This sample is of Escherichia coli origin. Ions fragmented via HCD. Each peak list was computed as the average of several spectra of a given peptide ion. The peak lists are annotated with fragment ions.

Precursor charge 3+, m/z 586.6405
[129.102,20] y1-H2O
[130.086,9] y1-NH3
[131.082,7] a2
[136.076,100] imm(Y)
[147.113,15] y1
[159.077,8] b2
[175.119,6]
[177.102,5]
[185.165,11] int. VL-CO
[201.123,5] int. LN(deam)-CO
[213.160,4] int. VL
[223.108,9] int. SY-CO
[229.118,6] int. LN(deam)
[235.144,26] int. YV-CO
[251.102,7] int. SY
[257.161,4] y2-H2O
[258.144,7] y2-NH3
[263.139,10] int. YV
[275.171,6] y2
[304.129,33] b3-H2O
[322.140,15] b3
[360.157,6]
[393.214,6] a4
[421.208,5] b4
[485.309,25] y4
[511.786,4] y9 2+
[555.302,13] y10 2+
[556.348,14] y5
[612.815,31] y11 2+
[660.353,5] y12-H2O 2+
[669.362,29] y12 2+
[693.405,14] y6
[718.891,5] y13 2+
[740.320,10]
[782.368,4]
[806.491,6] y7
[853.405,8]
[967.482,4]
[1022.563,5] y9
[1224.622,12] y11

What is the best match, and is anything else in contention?
ASYVLN(deam)SSELHAPLQK [0.99]

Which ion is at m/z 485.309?
The peak at m/z 485.309 is y4: the last 4 residues (PLQK), charge 1+.

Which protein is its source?
D-alanyl-D-alanine carboxypeptidase DacA (dacA, P0AEB2), residues 339 to 354.

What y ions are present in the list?
y1, y2, y4, y5, y6, y7, y9, y10, y11, y12 and y13.

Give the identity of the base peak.
m/z 136.076 = imm(Y); the immonium ion of tyrosine.